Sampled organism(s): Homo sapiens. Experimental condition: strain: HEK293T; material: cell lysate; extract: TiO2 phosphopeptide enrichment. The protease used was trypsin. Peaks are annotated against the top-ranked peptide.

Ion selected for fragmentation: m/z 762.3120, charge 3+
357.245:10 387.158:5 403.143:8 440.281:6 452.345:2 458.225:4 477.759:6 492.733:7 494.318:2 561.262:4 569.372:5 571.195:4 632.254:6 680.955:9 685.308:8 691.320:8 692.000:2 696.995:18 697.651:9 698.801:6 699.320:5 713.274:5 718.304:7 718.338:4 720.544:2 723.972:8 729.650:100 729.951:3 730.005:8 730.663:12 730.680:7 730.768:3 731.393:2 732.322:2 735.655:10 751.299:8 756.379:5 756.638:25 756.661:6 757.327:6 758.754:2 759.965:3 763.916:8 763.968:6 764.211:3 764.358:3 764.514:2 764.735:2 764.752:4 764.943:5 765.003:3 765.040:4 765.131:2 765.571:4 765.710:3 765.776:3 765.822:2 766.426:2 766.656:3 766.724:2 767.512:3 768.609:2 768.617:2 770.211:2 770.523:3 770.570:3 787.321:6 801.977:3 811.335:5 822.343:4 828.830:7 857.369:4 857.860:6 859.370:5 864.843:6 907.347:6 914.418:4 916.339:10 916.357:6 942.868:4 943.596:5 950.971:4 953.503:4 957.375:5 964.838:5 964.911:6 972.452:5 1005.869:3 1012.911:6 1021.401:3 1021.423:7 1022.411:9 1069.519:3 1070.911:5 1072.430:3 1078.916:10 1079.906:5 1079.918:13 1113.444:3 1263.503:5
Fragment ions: y3 +PIK 357.25, y9 1263.50, y9^2 632.25, y17^2 1021.40, y18^2 +D 1078.92, b5 561.26, b8 +SSS 822.34, b10 +EA 1022.41, b16^2 964.84, y4-98 440.28, y15-98^2 857.37, p-98^3 729.65, p-17^3 756.64
Ranking: {"KDETSSSSEANS[+79.9663]RC[+57.0215]QT[+79.9663]PIK": 0.85, "something unlisted": 0.15}
Modifications: phosphorylation on S12, carbamidomethylation on C14 and phosphorylation on T16
Molecular formula: C83H143N27O42P2S
Calculated monoisotopic mass: 2283.9080 Da
Precursor error: +2.7 ppm
Explained intensity: 31%
Bonds covered: 6 of 18
Protein match: Histone-lysine N-methyltransferase EZH2 (EZH2, Q15910)
Residues the ladder does not order: E3-S5, E9-A10, N11-T16, P17-K19